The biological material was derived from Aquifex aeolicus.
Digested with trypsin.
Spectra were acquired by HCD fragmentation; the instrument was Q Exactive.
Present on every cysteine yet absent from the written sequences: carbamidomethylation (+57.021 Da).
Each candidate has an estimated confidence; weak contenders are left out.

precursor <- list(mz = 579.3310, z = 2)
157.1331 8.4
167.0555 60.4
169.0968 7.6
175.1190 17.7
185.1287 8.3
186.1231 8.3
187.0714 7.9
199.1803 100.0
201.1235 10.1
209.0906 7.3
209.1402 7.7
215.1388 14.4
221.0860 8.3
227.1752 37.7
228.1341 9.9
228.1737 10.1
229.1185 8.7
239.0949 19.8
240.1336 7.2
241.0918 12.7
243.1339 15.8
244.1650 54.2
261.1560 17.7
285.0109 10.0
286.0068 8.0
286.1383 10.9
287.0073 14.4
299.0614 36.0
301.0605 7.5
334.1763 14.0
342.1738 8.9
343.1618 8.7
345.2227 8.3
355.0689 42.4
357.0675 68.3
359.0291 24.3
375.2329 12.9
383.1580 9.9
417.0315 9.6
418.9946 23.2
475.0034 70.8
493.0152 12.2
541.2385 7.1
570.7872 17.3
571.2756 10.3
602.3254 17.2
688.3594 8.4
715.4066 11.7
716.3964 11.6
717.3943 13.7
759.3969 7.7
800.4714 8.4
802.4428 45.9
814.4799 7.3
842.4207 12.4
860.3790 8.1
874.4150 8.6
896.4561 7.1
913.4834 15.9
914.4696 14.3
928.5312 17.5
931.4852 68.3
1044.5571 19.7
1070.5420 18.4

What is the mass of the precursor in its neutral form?
Multiplying (m/z − 1.00728) by 2 gives a neutral mass of 1156.647 Da.

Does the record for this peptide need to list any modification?
No.

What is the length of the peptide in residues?
Length: 10 residues.

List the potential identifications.
LLESINNLNK [confident]

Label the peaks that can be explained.
199.18 is a2+, 227.18 is b2+, 261.16 is y2+, 602.33 is y5+, 715.41 is y6+, 802.44 is y7+, 913.48 is y8-H2O+, 931.49 is y8+, 1044.56 is y9+